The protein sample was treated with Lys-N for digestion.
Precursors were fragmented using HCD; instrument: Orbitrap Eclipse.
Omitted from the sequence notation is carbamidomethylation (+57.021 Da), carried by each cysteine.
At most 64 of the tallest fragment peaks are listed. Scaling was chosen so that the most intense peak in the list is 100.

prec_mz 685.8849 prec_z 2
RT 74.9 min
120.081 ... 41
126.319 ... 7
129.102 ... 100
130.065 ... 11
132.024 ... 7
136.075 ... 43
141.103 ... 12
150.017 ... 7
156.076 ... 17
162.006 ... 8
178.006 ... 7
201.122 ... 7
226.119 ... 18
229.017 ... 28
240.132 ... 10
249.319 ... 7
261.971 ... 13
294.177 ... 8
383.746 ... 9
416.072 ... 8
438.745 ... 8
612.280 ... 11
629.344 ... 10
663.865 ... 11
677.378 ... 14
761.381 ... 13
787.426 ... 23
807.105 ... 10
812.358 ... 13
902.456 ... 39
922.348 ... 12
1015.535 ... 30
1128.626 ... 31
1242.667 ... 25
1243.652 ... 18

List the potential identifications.
KNLLDEELQRL (very strong, 99%)

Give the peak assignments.
y6 787.43, y7 902.46, y8 1015.54, y9 1128.63, y10 1242.67, b2-NH3 226.12, p-NH3 2+ 677.38

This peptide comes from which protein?
Plectin (PLEC, Q15149), residues 2339 to 2349.

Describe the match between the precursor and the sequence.
Computed m/z 685.8855, giving -0.9 ppm error.

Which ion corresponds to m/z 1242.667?
m/z 1242.667 corresponds to y10, i.e. the last 10 residues (NLLDEELQRL), charge 1+.